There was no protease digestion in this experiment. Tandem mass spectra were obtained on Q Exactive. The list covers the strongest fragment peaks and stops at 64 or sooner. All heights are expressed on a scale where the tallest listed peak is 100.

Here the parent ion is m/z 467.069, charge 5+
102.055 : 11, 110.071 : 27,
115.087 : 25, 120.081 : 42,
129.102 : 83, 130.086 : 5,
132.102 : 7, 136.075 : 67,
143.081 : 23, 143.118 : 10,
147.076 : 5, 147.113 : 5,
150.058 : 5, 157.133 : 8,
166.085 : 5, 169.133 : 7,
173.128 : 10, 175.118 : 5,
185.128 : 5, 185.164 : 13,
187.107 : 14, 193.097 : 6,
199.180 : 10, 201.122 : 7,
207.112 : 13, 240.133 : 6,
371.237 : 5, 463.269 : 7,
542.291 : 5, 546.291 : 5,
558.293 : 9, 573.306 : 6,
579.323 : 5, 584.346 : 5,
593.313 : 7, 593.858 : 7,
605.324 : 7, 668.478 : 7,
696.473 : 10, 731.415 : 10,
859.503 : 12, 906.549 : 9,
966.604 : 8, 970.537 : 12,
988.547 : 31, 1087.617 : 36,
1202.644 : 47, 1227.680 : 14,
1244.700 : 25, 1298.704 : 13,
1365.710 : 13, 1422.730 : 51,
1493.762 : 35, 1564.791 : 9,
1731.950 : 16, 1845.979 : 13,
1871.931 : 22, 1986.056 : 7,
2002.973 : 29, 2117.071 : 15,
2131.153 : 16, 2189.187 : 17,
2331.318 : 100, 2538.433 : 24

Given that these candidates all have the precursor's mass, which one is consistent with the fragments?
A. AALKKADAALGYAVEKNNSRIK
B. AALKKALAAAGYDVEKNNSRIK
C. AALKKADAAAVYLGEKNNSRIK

Choice B, AALKKALAAAGYDVEKNNSRIK. How many b and y ions match? 7 for A, 14 for B and 5 for C.

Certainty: 0.99
Assigned peaks:
| m/z | ion |
|---|---|
| 147.113 | y1 |
| 731.415 | y6 |
| 859.503 | y7 |
| 988.547 | y8 |
| 1087.617 | y9 |
| 1202.644 | y10 |
| 1365.710 | y11 |
| 1422.730 | y12 |
| 1493.762 | y13 |
| 1564.791 | y14 |
| 143.081 | b2 |
| 696.473 | b7 |
| 966.604 | b11 |
| 1244.700 | b13 |
| 129.102 | y1-H2O |
| 130.086 | y1-NH3 |
| 970.537 | y8-H2O |
| 593.313 | y10-NH3++ |
| 1227.680 | b13-NH3 |
| 115.087 | a2 |
| 668.478 | a7 |
| 2331.318 | precursor |
| 157.133 | int(AL-CO) |
| 185.128 | int(AL) |
| 102.055 | imm E |
| 136.075 | imm Y |